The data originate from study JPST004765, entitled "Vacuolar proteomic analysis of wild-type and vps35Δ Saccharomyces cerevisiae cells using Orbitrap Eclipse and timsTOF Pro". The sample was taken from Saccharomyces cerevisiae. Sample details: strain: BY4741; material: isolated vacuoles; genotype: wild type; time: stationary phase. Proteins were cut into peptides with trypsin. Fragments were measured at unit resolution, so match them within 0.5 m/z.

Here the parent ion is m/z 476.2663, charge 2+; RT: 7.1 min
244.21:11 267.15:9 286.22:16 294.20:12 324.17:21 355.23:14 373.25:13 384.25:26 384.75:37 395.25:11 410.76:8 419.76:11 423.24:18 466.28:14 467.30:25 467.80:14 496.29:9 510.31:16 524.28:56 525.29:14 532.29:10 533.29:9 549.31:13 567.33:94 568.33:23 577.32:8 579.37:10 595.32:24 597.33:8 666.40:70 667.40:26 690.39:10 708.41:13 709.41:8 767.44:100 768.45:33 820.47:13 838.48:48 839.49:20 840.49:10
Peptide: LATVGHEPK [0.99]
Modifications: none
Molecular formula: C42H70N12O13
Calculated mass: 950.5185 Da
Precursor error: -0.5 ppm
Intensity explained: 67%
Bond coverage: 7 of 8
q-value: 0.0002
Precursor neutral mass: 950.518 Da
Identified fragments: 244.21 = y2, 286.22 = b3, 355.23 = y3-H2O, 373.25 = y3, 384.25 = y7^2+, 419.76 = y8^2+, 467.30 = prec-H2O^2+, 510.31 = y4, 549.31 = y5-H2O, 567.33 = y5, 568.33 = y5 isotope, 579.37 = b6, 666.40 = y6, 667.40 = y6 isotope, 690.39 = b7-H2O, 708.41 = b7, 767.44 = y7, 768.45 = y7 isotope, 820.47 = y8-H2O, 838.48 = y8, 839.49 = y8 isotope